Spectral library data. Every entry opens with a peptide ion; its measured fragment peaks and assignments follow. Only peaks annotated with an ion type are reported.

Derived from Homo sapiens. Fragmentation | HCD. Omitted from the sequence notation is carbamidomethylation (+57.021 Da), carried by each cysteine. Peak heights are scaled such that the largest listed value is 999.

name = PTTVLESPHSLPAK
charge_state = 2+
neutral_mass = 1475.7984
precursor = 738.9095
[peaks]
mass=965.499;height=999 = y9
mass=315.204;height=783 = y3
mass=129.103;height=760 = y1-H2O
mass=1078.590;height=744 = y10
mass=749.426;height=563 = y7
mass=282.146;height=555 = b3-H2O
mass=201.124;height=520 = y2-NH3
mass=181.098;height=470 = b2-H2O
mass=147.113;height=463 = y1
mass=171.114;height=436 = a2
mass=199.109;height=262 = b2
mass=110.072;height=218 = H immonium
mass=130.087;height=196 = y1-NH3
mass=1177.657;height=194 = y11
mass=836.464;height=191 = y8
mass=399.224;height=179 = b4
Chance of being right: 99%

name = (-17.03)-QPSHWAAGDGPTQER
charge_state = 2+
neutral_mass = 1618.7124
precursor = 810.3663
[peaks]
mass=687.345;height=999 = y6
mass=1001.469;height=809 = y10
mass=433.184;height=566 = b4
mass=619.264;height=503 = b5
mass=930.430;height=480 = y9
mass=1187.548;height=457 = y11
mass=690.303;height=437 = b6
mass=591.270;height=401 = a5
mass=859.393;height=396 = y8
mass=761.338;height=360 = b7
mass=933.389;height=325 = b9
mass=405.189;height=299 = a4
mass=801.855;height=244 = precursor-NH3^2+
mass=802.368;height=197 = y7
mass=801.365;height=187 = precursor-H2O^2+
mass=175.120;height=149 = y1
mass=818.367;height=105 = b8
mass=663.309;height=102 = y12^2+ M+1
mass=662.804;height=102 = y12^2+
mass=110.073;height=54 = H immonium
mass=304.163;height=47 = y2
mass=706.320;height=44 = y13^2+
mass=155.082;height=18 = int(GP)
mass=181.097;height=17 = a2
Chance of being right: 99%

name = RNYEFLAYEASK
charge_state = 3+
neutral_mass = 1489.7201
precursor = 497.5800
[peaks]
mass=710.324;height=999 = b5
mass=563.257;height=872 = b4
mass=668.323;height=703 = y6
mass=120.081;height=525 = F immonium
mass=597.287;height=408 = y5
mass=434.219;height=337 = b3
mass=305.182;height=218 = y3
mass=136.076;height=199 = Y immonium
mass=823.411;height=194 = b6
mass=682.329;height=190 = a5
mass=234.145;height=184 = y2
mass=781.409;height=171 = y7
mass=207.113;height=116 = int(AY-CO)
mass=235.107;height=96 = int(AY)
mass=795.411;height=92 = a6
mass=535.263;height=85 = a4
mass=364.151;height=84 = int(AYE)
mass=416.214;height=82 = y4-H2O
mass=293.113;height=72 = int(YE)
mass=147.113;height=69 = y1
mass=894.441;height=68 = b7
mass=129.102;height=67 = y1-H2O
mass=928.477;height=59 = y8
mass=406.222;height=56 = a3
mass=271.151;height=48 = b2
mass=130.087;height=42 = y1-NH3
mass=866.450;height=20 = a7
mass=265.118;height=16 = int(YE-CO)
mass=216.135;height=16 = y2-H2O
mass=299.145;height=16 = y5^2+
Chance of being right: 99%